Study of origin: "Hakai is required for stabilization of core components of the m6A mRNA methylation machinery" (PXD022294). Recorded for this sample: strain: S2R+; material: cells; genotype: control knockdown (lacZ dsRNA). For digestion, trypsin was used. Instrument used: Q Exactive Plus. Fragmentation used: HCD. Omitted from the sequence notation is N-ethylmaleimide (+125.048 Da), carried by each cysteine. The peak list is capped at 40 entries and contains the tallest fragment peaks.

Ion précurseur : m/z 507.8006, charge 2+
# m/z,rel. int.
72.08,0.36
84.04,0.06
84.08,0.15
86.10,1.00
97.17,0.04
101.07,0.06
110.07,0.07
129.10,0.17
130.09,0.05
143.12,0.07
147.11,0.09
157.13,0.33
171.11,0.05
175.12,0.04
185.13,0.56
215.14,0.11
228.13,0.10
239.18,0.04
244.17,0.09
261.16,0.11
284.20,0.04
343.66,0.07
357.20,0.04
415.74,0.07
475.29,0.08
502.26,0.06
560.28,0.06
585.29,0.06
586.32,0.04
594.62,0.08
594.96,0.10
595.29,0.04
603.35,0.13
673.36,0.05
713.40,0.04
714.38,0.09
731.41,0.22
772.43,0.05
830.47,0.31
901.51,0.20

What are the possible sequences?
IAVQQTLNK
Conf.: 0.99

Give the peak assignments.
imm. V at 72.08 | imm. Q-NH3 at 84.04 | imm. K-NH3 at 84.08 | imm. L/I at 86.10 | imm. Q at 101.07 | y1-H2O+ at 129.10 | y1-NH3+ at 130.09 | internal AV-CO at 143.12 | y1+ at 147.11 | a2+ at 157.13 | internal AV at 171.11 | b2+ at 185.13 | internal TL at 215.14 | internal VQ at 228.13 | y2+ at 261.16 | b3+ at 284.20 | y6-H2O++ at 357.20 | y7++ at 415.74 | y4+ at 475.29 | y5-NH3+ at 586.32 | y5+ at 603.35 | y6-H2O+ at 713.40 | y6-NH3+ at 714.38 | y6+ at 731.41 | y7+ at 830.47 | y8+ at 901.51

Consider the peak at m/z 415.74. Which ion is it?
The peak at m/z 415.74 belongs to y7++, i.e. the last 7 residues (VQQTLNK), charge 2+.

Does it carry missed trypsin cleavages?
Missed cleavages: none.

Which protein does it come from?
Ribosome assembly protein 1 (CG10162, Q9VV61), residues 693 to 701 (not unique: other genes encoding it, 1).